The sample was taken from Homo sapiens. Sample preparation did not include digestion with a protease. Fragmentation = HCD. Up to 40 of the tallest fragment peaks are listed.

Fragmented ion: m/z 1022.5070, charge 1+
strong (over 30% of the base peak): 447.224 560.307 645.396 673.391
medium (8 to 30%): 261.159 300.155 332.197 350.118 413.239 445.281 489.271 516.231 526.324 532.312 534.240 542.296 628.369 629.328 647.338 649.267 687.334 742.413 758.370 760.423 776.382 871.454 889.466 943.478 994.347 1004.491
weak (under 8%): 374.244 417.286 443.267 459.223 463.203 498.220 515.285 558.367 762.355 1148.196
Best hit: FLLDALSED
Confidence: 99%
Also possible: n/a
Modifications: none; Elemental formula: C46H71N9O17; Intensity explained: 65%; Taxon: Homo sapiens; Precursor neutral mass: 1021.500 Da; Residues the ladder does not order: F1-L2
Annotation: 261.159 -> b2 | 300.155 -> internal LDA | 350.118 -> y3 | 374.244 -> b3 | 413.239 -> internal LLDA | 463.203 -> y4 | 489.271 -> b4 | 516.231 -> y5-H2O | 532.312 -> a5 | 534.240 -> y5 | 542.296 -> b5-H2O | 560.307 -> b5 | 645.396 -> a6 | 649.267 -> y6 | 673.391 -> b6 | 742.413 -> b7-H2O | 760.423 -> b7 | 762.355 -> y7 | 871.454 -> b8-H2O | 889.466 -> b8 | 1004.491 -> precursor-H2O